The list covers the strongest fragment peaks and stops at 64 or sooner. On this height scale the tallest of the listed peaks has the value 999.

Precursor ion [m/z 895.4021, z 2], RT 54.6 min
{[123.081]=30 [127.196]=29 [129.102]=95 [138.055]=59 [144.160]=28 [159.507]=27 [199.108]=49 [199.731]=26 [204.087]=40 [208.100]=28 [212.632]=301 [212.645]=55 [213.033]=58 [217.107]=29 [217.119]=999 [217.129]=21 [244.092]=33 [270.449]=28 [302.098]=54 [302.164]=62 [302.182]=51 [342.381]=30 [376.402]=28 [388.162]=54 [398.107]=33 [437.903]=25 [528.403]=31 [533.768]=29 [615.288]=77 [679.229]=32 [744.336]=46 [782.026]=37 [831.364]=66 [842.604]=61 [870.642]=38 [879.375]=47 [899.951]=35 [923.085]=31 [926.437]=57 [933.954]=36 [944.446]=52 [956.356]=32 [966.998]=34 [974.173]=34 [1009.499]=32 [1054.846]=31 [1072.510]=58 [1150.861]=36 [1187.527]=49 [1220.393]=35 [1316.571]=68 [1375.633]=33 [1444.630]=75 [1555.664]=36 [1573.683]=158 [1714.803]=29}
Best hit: SYHVQESLQDEGAEPT - 0.99
Mods: none; Elemental formula: C75H112N20O31; Theoretical neutral mass: 1788.7802 Da; Precursor error: +5.3 ppm; Intensity explained: 52%; Bonds covered: 10 of 15; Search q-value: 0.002; Protein: Ezrin (EZR, P15311); Measured neutral mass: 1788.790 Da; Stretches of unproven order: S1-H3, V4-Q5, G12-A13, P15-T16
Peak assignments: y2-H2O at 199.108, y2 at 217.119, int. QD at 244.092, int. DEG at 302.098, b3 at 388.162, b5 at 615.288, b6 at 744.336, b7 at 831.364, b8-H2O at 926.437, b8 at 944.446, b9 at 1072.510, b10 at 1187.527, b11 at 1316.571, b13 at 1444.630, b14-H2O at 1555.664, b14 at 1573.683

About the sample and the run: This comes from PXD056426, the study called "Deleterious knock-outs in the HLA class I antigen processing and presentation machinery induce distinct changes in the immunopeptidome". In terms of species, the sample is from Homo sapiens. Conditions of this sample: strain: HAP1; material: cultured cells; extract: HLA class I immunopeptides (W6/32 immunoprecipitation). The analysis was done without digesting the sample with a protease. Fragmentation: HCD; instrument: Q Exactive HF.